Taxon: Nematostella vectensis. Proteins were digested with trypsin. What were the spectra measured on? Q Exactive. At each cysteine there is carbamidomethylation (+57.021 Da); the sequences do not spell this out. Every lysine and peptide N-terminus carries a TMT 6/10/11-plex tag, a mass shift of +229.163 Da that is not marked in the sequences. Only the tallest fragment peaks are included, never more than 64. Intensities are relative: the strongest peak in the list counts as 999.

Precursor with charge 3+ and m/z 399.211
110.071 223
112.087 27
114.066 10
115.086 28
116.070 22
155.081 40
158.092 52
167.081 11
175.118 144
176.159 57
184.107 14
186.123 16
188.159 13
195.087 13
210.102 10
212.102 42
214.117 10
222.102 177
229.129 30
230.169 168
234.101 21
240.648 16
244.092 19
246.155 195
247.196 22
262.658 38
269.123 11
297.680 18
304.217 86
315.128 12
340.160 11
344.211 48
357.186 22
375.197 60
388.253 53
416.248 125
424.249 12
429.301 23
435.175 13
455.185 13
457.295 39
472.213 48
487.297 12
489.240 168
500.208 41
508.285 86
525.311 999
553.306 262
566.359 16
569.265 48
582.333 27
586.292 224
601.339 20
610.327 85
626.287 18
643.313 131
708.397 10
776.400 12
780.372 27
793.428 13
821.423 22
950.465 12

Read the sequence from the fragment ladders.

The precursor m/z of 399.211 at charge 3+ translates to a neutral mass of 1194.611 Da.

Stepping through the y ions from the C-terminus, beginning from water plus a proton (19.018):
y1 175.118: +156.100 = R
y2 246.155: +71.037 = A
y3 375.197: +129.042 = E
y4 489.240: +114.043 = N
y5 586.292: +97.052 = P
y6 643.313: +57.021 = G
y7 780.372: +137.059 = H
Gap between the last y ion and the whole peptide (MH+): 415.25 = W with the terminal +229.16

Beginning at a proton (1.007), read the b ions from the N-terminus:
b1 416.248: +415.241 = W with the terminal +229.16
b2 553.306: +137.058 = H
b3 610.327: +57.021 = G
b5 821.423: +211.096 = maybe N + P; order not shown
b6 950.465: +129.042 = E
Going from the last b ion to the whole peptide (MH+ minus water): 227.14 = maybe A + R, or L/I + N, or Q + V; order not shown

The peptide assignment is WHGPNEAR, for which the calculated mass is 1194.610 Da.

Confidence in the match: 99%
Annotated peaks:
110.071 Imm-H
112.087 Imm-R-NH3
155.081 internal GP
158.092 y1-NH3
175.118 y1
184.107 internal PN-CO
195.087 internal HG
212.102 internal PN
229.129 y2-NH3
230.169 whole tag
244.092 internal NE
246.155 y2
269.123 internal GPN
315.128 internal NEA
357.186 y3-H2O
375.197 y3
388.253 a1
416.248 b1
472.213 y4-NH3
489.240 y4
525.311 a2
553.306 b2
569.265 y5-NH3
582.333 a3
586.292 y5
610.327 b3
626.287 y6-NH3
643.313 y6
780.372 y7
793.428 a5
821.423 b5
950.465 b6